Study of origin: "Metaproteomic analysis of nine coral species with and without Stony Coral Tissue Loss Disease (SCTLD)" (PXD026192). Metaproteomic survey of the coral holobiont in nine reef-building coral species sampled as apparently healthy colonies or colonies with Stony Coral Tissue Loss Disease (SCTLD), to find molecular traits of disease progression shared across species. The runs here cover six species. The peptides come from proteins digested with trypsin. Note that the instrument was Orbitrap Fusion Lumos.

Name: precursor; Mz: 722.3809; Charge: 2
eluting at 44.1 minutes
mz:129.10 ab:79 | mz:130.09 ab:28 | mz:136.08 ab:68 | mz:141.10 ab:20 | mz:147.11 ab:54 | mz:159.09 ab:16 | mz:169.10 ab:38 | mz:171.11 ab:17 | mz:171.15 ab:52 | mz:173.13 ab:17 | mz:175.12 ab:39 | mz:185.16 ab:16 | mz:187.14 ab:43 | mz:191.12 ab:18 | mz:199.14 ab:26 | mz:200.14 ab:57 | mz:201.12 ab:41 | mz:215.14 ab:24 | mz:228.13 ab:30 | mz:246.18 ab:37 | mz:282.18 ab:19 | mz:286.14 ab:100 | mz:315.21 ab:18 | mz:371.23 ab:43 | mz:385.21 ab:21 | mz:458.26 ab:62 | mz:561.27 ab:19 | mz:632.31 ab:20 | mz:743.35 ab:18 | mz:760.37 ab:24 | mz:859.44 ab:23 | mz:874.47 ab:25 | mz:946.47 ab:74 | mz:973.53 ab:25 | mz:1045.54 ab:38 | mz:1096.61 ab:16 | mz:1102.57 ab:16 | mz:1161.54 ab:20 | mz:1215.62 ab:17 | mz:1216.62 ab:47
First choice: LGDIVSVQACPDVK (confidence 99%)
Modifications: none
Calculated mass: 1442.7439 Da
Precursor mass error: +2.3 ppm
Explained intensity: 44%
Cleavages seen: 11 of 13
Order not shown by the fragments: L1-G2, P11-D12
Assigned peaks:
147.11  y1 +K
246.18  y2 +V
458.26  y4 +PD
561.27  y5 +C
632.31  y6 +A
760.37  y7 +Q
859.44  y8 +V
946.47  y9 +S
1045.54  y10 +V
171.11  b2 +LG
286.14  b3 +D
129.10  y1-H2O
130.09  y1-NH3
385.21  internal GDIV